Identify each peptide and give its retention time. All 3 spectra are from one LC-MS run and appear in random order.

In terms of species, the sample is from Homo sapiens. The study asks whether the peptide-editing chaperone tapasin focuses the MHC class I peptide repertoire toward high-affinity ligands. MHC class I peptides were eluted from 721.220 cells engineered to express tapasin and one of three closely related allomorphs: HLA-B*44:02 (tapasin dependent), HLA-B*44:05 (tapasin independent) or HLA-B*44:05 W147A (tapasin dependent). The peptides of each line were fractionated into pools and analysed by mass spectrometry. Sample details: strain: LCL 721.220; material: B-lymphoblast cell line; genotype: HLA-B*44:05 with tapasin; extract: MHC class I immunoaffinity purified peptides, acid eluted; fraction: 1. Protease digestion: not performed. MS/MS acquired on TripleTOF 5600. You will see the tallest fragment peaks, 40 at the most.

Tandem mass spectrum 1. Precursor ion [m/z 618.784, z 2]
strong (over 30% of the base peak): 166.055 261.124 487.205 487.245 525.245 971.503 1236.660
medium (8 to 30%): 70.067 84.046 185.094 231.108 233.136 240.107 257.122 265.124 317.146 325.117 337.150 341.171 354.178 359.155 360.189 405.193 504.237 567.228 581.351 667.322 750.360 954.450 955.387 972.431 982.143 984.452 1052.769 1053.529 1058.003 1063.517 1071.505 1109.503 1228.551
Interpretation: TEQQPQPYVM(+15.99)
Confidence: firm
Peaks accounted for: 166.055 = y1; 265.124 = y2; 525.245 = y4; 750.360 = y6; 359.155 = b3; 487.205 = b4; 972.431 = b8; 1071.505 = b9; 954.450 = b8-H2O; 354.178 = internal QQP; 70.067 = Imm-P; 84.046 = Imm-E-H2O
Retention time: 27.9 min

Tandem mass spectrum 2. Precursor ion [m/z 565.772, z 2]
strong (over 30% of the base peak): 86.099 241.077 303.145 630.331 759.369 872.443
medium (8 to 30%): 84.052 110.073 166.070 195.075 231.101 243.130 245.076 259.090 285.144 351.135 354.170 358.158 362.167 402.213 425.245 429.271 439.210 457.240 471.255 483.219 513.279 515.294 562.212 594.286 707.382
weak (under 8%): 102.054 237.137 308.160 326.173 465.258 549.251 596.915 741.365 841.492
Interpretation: EELEDLVHF
Confidence: firm
Peaks accounted for: 303.145 = y2; 402.213 = y3; 515.294 = y4; 630.331 = y5; 759.369 = y6; 872.443 = y7; 259.090 = b2; 741.365 = y6-H2O; 354.170 = b3-H2O; 102.054 = a1; 231.101 = a2; 245.076 = internal ED; 358.158 = internal LED; 86.099 = Imm-L/I; 110.073 = Imm-H
Retention time: 58.2 min

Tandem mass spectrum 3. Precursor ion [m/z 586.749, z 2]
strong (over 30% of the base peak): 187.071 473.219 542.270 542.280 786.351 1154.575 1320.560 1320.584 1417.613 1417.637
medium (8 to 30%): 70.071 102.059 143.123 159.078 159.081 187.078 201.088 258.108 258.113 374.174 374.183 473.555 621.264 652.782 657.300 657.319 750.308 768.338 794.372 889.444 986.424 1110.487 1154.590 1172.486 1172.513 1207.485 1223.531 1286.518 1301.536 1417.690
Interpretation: GEAEEDPAHAF
Confidence: firm
Peaks accounted for: 374.183 = y3; 542.270 = y5; 657.300 = y6; 786.351 = y7; 986.424 = y9; 187.071 = b2; 258.108 = b3; 768.338 = y7-H2O; 159.078 = a2; 1172.486 = prec
Retention time: 33.3 min